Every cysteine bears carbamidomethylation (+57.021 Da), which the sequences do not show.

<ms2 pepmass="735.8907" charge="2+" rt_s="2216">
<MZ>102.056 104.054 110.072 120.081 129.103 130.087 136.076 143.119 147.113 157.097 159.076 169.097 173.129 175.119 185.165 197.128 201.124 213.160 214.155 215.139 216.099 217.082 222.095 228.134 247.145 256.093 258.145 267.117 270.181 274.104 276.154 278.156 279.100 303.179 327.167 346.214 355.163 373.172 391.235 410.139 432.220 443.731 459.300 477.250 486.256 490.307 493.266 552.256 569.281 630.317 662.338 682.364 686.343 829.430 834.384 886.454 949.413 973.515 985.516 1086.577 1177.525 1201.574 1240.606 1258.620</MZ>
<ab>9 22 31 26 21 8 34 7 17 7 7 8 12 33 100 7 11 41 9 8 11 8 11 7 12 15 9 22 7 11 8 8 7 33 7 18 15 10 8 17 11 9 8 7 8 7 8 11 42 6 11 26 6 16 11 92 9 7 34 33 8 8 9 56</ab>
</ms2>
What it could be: {"LVGDTVGFIHEQR": "firm"}
Modifications: none; Molecular formula: C65H103N19O20; Monoisotopic mass: 1469.7627 Da; Matched intensity: 67%; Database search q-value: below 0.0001; Order taken from the database: L1-V2
Interpreted peaks:
- 175.119: y1
- 303.179: y2
- 432.220: y3
- 569.281: y4
- 682.364: y5
- 829.430: y6
- 886.454: y7
- 443.731: y7 2+
- 985.516: y8
- 493.266: y8 2+
- 1086.577: y9
- 1258.620: y11
- 213.160: b2
- 270.181: b3
- 486.256: b5
- 552.256: y4-NH3
- 1240.606: y11-H2O
- 185.165: a2
- 129.103: int(VG-CO)
- 157.097: int(VG)
- 173.129: int(TV-CO)
- 201.124: int(TV)
- 217.082: int(DT)
- 256.093: int(GDT-H2O)
- 258.145: int(TVG)
- 274.104: int(GDT)
- 373.172: int(VGDT)
- 102.056: imm(E)
- 110.072: imm(H)
- 120.081: imm(F)

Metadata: Enzyme used for proteolysis: trypsin. Fragmentation by HCD.